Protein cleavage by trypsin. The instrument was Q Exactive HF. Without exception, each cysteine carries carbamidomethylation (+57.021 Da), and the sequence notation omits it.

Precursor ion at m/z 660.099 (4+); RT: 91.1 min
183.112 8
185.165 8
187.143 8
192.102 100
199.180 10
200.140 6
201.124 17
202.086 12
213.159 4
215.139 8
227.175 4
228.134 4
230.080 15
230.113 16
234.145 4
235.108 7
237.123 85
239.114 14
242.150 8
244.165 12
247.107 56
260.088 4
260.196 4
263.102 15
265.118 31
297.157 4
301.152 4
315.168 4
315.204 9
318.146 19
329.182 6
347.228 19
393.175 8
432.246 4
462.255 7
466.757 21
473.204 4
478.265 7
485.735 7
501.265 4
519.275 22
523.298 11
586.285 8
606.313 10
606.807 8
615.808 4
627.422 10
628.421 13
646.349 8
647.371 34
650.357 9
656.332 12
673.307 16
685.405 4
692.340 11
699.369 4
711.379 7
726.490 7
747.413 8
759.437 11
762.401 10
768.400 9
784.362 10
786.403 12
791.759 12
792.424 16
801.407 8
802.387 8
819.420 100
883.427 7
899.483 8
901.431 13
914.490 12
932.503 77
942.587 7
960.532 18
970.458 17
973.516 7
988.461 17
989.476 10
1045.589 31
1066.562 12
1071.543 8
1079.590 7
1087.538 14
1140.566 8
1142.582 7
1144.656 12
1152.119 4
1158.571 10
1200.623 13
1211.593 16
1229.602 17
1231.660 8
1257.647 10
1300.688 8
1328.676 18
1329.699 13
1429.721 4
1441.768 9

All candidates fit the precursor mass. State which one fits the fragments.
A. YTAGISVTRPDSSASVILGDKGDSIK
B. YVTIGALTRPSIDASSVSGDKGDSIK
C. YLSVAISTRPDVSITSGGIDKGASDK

Answer: A, YTAGISVTRPDSSASVILGDKGDSIK. b and y ion matches: 18 for A, 8 for B and 1 for C.

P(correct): 99%
Peaks accounted for: y2 260.20; y3 347.23; y4 462.26; y5 519.28; y6 647.37; y7 762.40; y8 819.42; y9 932.50; y9^2 466.76; y10 1045.59; y10^2 523.30; y11 1144.66; y19^2 973.52; y21^2 1066.56; y21^3 711.38; y24^3 791.76; b2 265.12; b4 393.18; y5-H2O 501.27; y8-H2O 801.41; y8-NH3 802.39; y9-H2O 914.49; b2-H2O 247.11; b3-H2O 318.15; b12-H2O^2 615.81; a2 237.12; int(IS-H2O) 183.11; int(VI-CO) 185.17; int(IL-CO) 199.18; int(IS) 201.12; int(VI) 213.16; int(IL) 227.18; int(TAG) 230.11; int(AGI) 242.15; int(GDS) 260.09; int(GDK) 301.15; int(AGIS) 329.18